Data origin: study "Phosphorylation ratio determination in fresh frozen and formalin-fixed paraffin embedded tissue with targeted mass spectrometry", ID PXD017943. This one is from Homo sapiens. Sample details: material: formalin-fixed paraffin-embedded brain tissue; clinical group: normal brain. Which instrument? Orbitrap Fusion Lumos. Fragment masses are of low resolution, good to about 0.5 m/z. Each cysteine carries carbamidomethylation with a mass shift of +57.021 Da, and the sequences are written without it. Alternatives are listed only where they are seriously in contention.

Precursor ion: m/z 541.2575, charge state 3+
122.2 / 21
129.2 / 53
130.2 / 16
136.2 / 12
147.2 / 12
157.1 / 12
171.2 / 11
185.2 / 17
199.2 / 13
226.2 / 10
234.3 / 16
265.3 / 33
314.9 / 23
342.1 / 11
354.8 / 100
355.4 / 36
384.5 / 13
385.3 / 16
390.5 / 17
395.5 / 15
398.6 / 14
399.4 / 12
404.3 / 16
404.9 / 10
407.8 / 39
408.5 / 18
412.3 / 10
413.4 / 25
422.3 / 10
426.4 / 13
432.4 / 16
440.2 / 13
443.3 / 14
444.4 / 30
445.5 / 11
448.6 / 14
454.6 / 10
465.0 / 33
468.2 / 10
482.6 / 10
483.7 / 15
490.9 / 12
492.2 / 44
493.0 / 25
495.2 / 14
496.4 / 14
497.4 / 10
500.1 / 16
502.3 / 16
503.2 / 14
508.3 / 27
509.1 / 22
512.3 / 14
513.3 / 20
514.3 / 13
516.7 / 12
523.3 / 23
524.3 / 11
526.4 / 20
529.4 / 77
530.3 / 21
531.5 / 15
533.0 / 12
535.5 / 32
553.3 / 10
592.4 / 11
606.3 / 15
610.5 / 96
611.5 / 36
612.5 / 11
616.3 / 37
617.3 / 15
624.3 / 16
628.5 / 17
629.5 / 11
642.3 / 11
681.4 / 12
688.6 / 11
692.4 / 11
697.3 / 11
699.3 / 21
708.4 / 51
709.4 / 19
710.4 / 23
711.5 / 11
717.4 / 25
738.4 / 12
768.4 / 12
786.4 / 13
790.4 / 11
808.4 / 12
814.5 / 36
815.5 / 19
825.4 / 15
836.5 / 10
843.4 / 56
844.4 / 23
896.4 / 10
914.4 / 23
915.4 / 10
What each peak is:
ion	m/z
y4	432.4
y5 +P	529.4
y5++	265.3
y6 +S	616.3
y7 +T	717.4
y8 +P	814.5
y8++	407.8
b4	440.2
b8	808.4
b4-H3PO4	342.1
b6-H3PO4	526.4
b6 or b13++	624.3
precursor-H2O+++	535.5
y5 13C	530.3
y6 13C	617.3
y8 13C	815.5
First choice: SGKS[+79.9663]PSPSPTSPGSLR
Certainty: favoured
Runners-up: S[+79.9663]GKSPSPSPTSPGSLR - outside chance
From protein: Serine/threonine-protein kinase DCLK1 (DCLK1, O15075)
Organism: Homo sapiens
Measured neutral mass: 1620.751 Da